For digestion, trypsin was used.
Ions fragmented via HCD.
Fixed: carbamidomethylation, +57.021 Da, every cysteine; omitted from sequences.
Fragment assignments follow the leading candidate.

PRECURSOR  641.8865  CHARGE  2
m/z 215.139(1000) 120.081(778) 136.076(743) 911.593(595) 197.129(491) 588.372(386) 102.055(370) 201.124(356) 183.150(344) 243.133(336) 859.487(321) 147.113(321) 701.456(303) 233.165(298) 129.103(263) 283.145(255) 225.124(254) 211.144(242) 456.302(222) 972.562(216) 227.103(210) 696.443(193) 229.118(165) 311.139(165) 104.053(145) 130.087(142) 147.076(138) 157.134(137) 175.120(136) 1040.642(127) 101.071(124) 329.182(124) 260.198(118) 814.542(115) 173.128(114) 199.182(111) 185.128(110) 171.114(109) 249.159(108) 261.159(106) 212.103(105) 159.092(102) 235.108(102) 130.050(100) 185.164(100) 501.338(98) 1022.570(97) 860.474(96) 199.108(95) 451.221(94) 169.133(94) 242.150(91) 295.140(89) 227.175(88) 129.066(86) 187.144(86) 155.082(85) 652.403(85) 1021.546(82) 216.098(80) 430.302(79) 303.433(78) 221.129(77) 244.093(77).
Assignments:
147.113  y1 +K
260.198  y2 +I
430.302  y4 +GL
501.338  y5 +A
588.372  y6 +S
701.456  y7 +L
814.542  y8 +L
911.593  y9 +P
456.302  y9++
1040.642  y10 +E
243.133  b2 +EI
129.103  y1-H2O
130.087  y1-NH3
225.124  b2-H2O
451.221  b4-H2O
102.055  a1
215.139  a2
216.098  int SAG
242.150  int AGL
329.182  int LSAG
Call: EIEPLLSAGLIK
Probability correct: 0.99
Other contenders: none found
Modifications: none
Molecular formula: C59H103N13O18
Precursor error: +3.1 ppm
Intensity explained: 40%
Precursor neutral mass: 1281.758 Da